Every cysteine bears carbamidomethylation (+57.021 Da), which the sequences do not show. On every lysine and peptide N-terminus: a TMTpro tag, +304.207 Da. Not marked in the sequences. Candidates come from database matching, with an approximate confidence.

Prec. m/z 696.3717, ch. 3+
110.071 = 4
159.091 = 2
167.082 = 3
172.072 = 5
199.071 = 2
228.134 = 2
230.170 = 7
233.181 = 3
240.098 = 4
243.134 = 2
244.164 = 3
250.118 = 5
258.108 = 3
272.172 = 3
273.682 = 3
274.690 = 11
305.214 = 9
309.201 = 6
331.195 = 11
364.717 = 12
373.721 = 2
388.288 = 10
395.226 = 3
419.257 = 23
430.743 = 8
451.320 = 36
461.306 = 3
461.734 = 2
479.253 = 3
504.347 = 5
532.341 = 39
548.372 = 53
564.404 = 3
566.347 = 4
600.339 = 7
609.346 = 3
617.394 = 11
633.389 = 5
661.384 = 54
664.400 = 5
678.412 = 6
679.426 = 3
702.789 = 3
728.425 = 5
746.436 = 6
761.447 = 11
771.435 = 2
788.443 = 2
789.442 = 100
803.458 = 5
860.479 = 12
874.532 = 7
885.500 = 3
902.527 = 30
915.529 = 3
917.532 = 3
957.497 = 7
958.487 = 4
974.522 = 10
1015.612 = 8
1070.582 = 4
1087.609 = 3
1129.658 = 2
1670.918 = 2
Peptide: NLEQILNGGES(+79.97)PK
Confidence: 99%
Other contenders: n/a
PTMs: phosphorylation on S11
Formula: C75[13C]14H150N19[15N]4O31P
Calculated mass: 2086.0957 Da
Species: Homo sapiens
Fragment matches: {"172.072": "int(NG)", "228.134": "int(LN)", "240.098": "int(EQ-H2O)", "243.134": "int(LE)", "258.108": "int(EQ)", "274.690": "y2^2", "305.214": "cleaved tag", "309.201": "y3-H3PO4^2", "373.721": "y4-H3PO4^2", "419.257": "b1", "430.743": "y6-H3PO4^2", "451.320": "y1", "504.347": "a2", "532.341": "b2", "548.372": "y2", "617.394": "y3-H3PO4", "633.389": "a3", "661.384": "b3", "746.436": "y4-H3PO4", "761.447": "a4", "771.435": "b4-H2O", "789.442": "b4", "803.458": "y5-H3PO4", "860.479": "y6-H3PO4", "874.532": "a5", "885.500": "b5-NH3", "902.527": "b5", "974.522": "y7-H3PO4", "1015.612": "b6", "1087.609": "y8-H3PO4", "1129.658": "b7"}

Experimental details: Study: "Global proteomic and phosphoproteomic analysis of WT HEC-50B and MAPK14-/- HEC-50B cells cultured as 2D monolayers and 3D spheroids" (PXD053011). Sample source (organism): Homo sapiens. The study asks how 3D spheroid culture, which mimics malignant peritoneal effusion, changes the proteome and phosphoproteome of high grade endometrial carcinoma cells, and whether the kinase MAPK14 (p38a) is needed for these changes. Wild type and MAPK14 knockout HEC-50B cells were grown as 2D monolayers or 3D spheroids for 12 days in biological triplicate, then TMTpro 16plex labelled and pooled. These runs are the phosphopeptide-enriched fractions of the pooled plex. The sample: strain: HEC-50B; material: cells; time: 12 days culture; extract: phosphopeptides (Fe-NTA enrichment); mixed conditions: wild type and MAPK14 knockout, 2D monolayer and 3D spheroid; fraction: 4. Protease: trypsin. MS2 spectra: HCD, acquired on Orbitrap Exploris 480.